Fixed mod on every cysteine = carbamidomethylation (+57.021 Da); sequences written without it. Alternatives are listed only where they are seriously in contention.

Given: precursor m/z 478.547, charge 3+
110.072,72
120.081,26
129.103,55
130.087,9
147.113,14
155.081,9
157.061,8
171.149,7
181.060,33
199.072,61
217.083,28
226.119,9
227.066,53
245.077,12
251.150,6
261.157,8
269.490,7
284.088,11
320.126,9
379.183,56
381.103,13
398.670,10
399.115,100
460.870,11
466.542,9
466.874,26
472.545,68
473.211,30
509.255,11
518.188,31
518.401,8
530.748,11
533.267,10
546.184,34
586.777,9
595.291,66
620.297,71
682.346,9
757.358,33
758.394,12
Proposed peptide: [Acetyl]-SDGDFLHSTNGNK (prob. 0.99)
Modifications: acetylation on the N-terminus
Formula: C59H88N18O24
Matched intensity: 66%
Bonds covered: 7 of 12
From protein: Ceramide transfer protein (CERT1, Q9Y5P4)
Protein's organism: Homo sapiens
Explained peaks: 399.12: b4-H2O, 110.07: imm(H), 620.30: y6, 472.55: precursor-H2O³⁺, 379.18: y7²⁺, 129.10: y1-H2O, 227.07: b2-H2O, 546.18: b5-H2O, 757.36: y7, 217.08: a2, 120.08: imm(F), 147.11: y1, 245.08: b2, 509.26: y9²⁺, 284.09: b3-H2O, 533.27: y5, 398.67: b7-H2O²⁺, 130.09: y1-NH3, 586.78: y11-NH3²⁺, 320.13: internal GDF, 261.16: y2, 251.15: internal LH

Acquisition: The sample derives from Homo sapiens. Digest: trypsin. The fragments were produced by HCD.